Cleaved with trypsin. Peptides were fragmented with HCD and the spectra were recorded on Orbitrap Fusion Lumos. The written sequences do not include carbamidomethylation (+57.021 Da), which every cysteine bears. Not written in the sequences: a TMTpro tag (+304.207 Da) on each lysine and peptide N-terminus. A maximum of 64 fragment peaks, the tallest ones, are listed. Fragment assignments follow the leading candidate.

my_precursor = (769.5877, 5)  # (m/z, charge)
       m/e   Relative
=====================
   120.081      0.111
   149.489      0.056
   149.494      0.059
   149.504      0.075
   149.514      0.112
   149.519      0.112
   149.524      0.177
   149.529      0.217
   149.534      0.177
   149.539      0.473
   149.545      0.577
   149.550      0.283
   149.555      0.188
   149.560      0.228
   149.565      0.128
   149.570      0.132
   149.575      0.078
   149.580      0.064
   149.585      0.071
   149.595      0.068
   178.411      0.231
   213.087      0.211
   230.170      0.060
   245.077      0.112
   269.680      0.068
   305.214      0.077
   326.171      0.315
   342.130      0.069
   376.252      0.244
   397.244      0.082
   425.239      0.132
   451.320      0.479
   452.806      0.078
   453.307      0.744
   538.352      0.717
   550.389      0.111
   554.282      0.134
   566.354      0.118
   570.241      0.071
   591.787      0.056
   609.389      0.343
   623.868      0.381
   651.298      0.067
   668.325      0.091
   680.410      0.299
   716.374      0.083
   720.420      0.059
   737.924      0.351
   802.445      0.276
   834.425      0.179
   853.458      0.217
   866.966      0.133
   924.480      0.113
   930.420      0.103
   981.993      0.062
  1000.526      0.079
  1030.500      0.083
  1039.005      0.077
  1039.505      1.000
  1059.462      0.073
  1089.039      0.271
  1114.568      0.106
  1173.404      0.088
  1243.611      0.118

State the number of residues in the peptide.
It contains 26 residues.

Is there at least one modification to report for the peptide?
Modifications to report: none.

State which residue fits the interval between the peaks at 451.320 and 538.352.
The interval measures 87.032 and matches serine (S), residue mass 87.032.

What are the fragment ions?
451.320	y1
538.352	y2
269.680	y2++
609.389	y3
853.458	y5
1000.526	y6
1114.568	y7
1243.611	y8
834.425	y12++
376.252	b1
453.307	b3++
566.354	b5++
623.868	b6++
680.410	b7++
737.924	b8++
802.445	b9++
866.966	b10++
924.480	b11++
981.993	b12++
1039.505	b13++
1089.039	b14++
720.420	y4-H2O
1030.500	b13-H2O++
213.087	int(PD)
245.077	int(ED)
326.171	int(PDL)
342.130	int(PED)
425.239	int(VPDL)
554.282	int(PDLVE)
570.241	int(PEDID)
668.325	int(PDLVEN)
120.081	F immonium
305.214	whole tag

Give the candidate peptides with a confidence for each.
APKPEDIDEEDDDVPDLVENFDEASK
Posterior probability: 0.99
Alternative assignments: none

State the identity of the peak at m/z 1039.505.
The identity of the m/z 1039.505 peak is b13++: the first 13 residues (APKPEDIDEEDDD), charge 2+.

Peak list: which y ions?
y1, y2, y3, y5, y6, y7, y8 and y12.